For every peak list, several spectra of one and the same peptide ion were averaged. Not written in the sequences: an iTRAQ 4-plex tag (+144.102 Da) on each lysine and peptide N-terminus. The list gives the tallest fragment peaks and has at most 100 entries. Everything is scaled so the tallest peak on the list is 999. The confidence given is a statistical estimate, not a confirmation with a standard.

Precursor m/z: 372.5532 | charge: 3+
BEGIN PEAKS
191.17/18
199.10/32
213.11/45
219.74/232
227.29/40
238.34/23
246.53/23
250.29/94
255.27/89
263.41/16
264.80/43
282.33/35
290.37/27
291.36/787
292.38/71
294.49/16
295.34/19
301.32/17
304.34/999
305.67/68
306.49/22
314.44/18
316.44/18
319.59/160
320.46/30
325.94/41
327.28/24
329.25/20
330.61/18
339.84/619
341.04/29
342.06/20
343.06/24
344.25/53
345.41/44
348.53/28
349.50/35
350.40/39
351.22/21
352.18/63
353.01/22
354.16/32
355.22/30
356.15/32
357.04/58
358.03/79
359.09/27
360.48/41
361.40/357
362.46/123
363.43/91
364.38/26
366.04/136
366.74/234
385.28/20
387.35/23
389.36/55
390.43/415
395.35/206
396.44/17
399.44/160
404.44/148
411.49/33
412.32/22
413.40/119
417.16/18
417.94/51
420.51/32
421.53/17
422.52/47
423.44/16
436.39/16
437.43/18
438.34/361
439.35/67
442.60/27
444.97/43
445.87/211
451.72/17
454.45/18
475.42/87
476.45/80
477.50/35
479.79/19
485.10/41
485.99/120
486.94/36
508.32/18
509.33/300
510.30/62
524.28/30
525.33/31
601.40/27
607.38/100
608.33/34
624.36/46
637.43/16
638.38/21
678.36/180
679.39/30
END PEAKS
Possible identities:
1. HLPDAFK, probability 0.98
Molecular formula: C47[13C]6H82N12[15N]2O12; Calculated monoisotopic mass: 1114.6379 Da; Source protein: Ketol-acid reductoisomerase, chloroplastic (At3g58610, Q05758); Order taken from the database: H1-L2
Peak identities: y2++ at 219.74, y3++ at 255.27, y1 at 291.36, b4++ at 304.34, b5++ at 339.84, y5++ at 361.40, p-H2O+++ at 366.74, b2 at 395.35, b2 isotope at 396.44, b6-H2O++ at 404.44, b6++ at 413.40, y2 at 438.34, y2 isotope at 439.35, y3 at 509.33, y3 isotope at 510.30, b4 at 607.38, b4 isotope at 608.33, y4 at 624.36, b5 at 678.36, b5 isotope at 679.39

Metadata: The sample is from Arabidopsis thaliana. The data were collected using CID fragmentation. Fragment tolerance: 0.5 m/z.